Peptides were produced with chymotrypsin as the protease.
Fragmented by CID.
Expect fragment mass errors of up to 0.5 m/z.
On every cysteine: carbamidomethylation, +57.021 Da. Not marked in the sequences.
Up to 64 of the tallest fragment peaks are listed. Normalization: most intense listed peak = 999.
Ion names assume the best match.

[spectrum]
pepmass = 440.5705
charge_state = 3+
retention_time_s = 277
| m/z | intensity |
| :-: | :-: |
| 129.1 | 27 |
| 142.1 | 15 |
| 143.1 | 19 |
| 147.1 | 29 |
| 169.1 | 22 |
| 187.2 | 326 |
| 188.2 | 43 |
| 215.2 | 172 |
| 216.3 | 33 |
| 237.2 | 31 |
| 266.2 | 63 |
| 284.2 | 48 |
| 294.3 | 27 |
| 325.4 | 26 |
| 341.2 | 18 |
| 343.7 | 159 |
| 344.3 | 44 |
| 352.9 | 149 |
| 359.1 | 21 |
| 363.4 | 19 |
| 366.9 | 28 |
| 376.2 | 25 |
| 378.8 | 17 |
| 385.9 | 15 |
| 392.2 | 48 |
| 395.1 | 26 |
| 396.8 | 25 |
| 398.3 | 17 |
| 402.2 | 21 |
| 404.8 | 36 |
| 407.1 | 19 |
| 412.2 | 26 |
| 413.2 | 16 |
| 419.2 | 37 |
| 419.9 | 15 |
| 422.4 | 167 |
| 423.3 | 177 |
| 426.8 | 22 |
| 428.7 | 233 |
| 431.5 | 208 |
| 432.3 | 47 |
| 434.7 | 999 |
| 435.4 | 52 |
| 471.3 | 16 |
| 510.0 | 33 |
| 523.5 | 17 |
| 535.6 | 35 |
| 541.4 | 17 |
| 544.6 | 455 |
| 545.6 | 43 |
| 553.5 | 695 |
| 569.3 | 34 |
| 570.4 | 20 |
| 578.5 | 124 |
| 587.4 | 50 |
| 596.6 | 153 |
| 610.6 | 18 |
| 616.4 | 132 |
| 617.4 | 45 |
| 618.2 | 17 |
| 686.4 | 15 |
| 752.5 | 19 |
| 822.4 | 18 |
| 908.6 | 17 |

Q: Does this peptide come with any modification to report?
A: None to report.

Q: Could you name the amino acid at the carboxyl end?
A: Lysine, written K.

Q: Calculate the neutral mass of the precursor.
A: Applying (m/z − 1.00728) × 3 yields 1318.690 Da.

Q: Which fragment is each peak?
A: 129.1 = y1-H2O; 147.1 = y1; 187.2 = a2; 215.2 = b2; 266.2 = y2-H2O; 343.7 = y5-H2O++; 352.9 = y5++; 434.7 = parent-H2O+++; 544.6 = y9-H2O++; 553.5 = y9++; 578.5 = b10-H2O++; 587.4 = b10++; 616.4 = b6; 617.4 = b6 isotope

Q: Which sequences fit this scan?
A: TLSKADYEKHK
Confidence in the match: almost certain

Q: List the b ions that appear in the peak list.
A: b2, b6 and b10.

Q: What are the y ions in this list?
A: y1, y5 and y9.

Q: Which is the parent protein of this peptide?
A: Immunoglobulin kappa constant (IGKC, P01834), residues 73 to 83; number of other genes with the same peptide: 1.